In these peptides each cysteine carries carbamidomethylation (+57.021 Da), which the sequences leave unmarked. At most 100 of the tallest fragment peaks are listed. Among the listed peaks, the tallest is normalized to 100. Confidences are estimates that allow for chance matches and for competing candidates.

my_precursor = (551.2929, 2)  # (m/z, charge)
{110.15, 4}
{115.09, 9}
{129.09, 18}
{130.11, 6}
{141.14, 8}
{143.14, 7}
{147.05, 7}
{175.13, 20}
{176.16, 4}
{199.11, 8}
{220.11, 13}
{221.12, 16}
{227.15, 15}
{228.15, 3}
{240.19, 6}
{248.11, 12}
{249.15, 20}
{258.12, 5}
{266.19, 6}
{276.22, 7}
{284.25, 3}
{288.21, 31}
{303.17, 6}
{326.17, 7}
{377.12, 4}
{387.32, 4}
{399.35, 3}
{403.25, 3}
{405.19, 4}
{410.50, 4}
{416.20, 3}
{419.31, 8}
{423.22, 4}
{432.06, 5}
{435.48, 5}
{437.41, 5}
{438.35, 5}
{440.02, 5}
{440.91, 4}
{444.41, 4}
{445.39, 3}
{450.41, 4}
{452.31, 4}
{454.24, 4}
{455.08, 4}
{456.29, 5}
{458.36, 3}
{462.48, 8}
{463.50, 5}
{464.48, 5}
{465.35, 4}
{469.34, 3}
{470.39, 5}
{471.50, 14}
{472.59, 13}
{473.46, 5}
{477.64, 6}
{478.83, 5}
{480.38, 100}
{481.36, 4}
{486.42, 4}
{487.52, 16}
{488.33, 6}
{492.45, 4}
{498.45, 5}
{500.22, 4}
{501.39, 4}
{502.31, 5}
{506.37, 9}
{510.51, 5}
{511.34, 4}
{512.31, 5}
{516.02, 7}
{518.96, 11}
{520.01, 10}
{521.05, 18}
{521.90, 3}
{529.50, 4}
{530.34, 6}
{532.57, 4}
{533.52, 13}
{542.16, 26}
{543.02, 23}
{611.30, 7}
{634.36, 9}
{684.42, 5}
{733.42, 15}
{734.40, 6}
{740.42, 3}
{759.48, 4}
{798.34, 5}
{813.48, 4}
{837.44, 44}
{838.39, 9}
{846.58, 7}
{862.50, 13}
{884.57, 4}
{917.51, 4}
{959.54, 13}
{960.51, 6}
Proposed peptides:
1) AAPEVKTEEK, probability 99%
PTMs: none | Mass error: -0.1 ppm | Explained intensity: 31% | Backbone bonds with an ion: 8 of 9 | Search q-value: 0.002 | Organism: Escherichia coli | Stretches of unproven order: none
Fragment ions:
115.09  a2
129.09  y1-H2O
143.14  b2
147.05  y1
240.19  b3
276.22  y2
405.19  y3
471.50  y8-H2O^2+
480.38  y8^2+
506.37  y4
542.16  parent-H2O^2+
634.36  y5
733.42  y6
734.40  y6 isotope
862.50  y7
959.54  y8
960.51  y8 isotope

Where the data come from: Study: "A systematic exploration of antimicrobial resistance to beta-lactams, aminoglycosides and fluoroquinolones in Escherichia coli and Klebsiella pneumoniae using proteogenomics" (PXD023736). The biological material was derived from Escherichia coli. Proteolysis was carried out with trypsin. Fragment spectra were generated by HCD and measured on Orbitrap Fusion Lumos. MS2 resolution: low (0.5 m/z tolerance).